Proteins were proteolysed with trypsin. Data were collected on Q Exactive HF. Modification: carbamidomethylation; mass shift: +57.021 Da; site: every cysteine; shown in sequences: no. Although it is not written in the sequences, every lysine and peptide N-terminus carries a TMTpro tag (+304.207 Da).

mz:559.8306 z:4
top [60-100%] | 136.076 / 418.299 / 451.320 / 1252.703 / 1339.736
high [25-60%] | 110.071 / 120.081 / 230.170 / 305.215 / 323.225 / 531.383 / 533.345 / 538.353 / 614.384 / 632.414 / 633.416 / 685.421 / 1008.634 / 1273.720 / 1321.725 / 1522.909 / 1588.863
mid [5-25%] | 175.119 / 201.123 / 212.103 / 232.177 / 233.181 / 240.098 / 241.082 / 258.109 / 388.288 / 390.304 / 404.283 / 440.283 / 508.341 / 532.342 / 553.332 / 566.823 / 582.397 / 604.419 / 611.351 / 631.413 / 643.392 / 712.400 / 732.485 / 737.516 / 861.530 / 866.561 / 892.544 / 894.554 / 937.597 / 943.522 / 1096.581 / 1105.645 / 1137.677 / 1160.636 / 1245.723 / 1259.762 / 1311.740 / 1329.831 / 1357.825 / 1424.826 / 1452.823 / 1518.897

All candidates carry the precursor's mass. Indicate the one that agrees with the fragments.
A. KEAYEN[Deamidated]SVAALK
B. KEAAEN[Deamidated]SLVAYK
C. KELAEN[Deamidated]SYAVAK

Select B (KEAAEN[Deamidated]SLVAYK). How many b and y ions match? 4 for A, 11 for B and 3 for C.

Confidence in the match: 99%
Fragment assignments: 451.320 [y1] | 614.384 [y2] | 685.421 [y3] | 737.516 [b1] | 866.561 [b2] | 937.597 [b3] | 1008.634 [b4] | 1137.677 [b5] | 1252.703 [b6] | 1339.736 [b7] | 1452.823 [b8] | 1321.725 [b7-18] | 1311.740 [a7] | 1424.826 [a8] | 136.076 [imm(Y)] | 305.215 [intact tag]